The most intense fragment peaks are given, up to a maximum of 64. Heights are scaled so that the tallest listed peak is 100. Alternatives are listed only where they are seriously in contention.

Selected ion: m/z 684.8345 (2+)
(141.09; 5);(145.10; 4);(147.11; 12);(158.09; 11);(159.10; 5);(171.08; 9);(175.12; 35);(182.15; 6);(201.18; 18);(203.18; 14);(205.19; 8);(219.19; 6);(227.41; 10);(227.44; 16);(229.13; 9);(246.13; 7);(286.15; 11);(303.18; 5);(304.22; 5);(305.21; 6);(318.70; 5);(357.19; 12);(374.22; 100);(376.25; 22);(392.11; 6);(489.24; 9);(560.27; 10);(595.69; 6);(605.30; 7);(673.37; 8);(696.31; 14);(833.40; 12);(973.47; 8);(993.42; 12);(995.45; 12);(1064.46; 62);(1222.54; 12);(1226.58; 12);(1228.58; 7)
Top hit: [iTRAQ8plex]-AC[Carbamidomethyl]C[Carbamidomethyl]LADAGAR
How sure: near certain
Chemical formula: C47[13C]7H93N18[15N]O18S2; Monoisotopic mass: 1367.6593 Da; Mass error: -3.5 ppm; Bonds covered: 8 of 9; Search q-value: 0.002; Precursor neutral mass: 1367.654 Da; Order not fixed by the main ion series: G8-A9
Annotation: 158.09 [y1-NH3], 175.12 [y1], 229.13 [y2-NH3], 286.15 [y3-NH3], 303.18 [y3], 305.21 [tag ion], 357.19 [y4-NH3], 374.22 [y4], 376.25 [b1], 489.24 [y5], 560.27 [y6], 673.37 [y7], 696.31 [b3], 833.40 [y8], 993.42 [y9], 995.45 [b6]

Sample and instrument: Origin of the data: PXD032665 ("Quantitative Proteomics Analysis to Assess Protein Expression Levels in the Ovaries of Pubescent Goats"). The biological source of the sample is Capra hircus. Sample conditions: strain: Anhui white goat; material: ovary; itraq mix: prepubertal and pubertal ovaries. The peptides result from digestion with trypsin. The mass spectrometer used for acquisition was Q Exactive HF.